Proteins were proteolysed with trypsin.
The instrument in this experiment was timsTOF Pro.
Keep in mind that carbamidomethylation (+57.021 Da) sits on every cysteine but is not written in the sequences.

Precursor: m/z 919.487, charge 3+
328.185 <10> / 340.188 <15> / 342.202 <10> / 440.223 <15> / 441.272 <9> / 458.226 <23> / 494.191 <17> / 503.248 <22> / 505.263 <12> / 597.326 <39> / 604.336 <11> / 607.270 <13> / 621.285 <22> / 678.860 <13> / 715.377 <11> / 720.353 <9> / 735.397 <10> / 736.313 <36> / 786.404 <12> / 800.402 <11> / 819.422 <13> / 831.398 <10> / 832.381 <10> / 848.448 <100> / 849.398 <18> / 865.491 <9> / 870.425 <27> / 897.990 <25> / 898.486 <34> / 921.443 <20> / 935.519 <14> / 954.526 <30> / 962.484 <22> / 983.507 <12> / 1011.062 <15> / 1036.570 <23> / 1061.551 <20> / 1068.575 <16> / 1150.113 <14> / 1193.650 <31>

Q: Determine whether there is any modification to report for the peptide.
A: No, none to report.

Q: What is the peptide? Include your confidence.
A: LESQYDILVPELYPLIAQQHQMK, 0.99

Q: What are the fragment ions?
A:
848.448: y14++
597.326: y10++
736.313: b6
898.486: y15++ 13C
1193.650: y10
954.526: y16++
870.425: y7
897.990: y15++
458.226: b4
962.484: b8
621.285: b5
503.248: int. PELY
1061.551: b9
849.398: b7
494.191: int. SQYD
1068.575: y18++
1011.062: y17++
340.188: int. PEL
1150.113: y19++
678.860: y11++
983.507: y8
505.263: int. YDIL
735.397: y12++
342.202: int. DIL
831.398: b7-H2O
832.381: b7-NH3
441.272: int. DILV

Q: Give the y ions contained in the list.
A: y7, y8, y10, y11, y12, y14, y15, y16, y17, y18 and y19.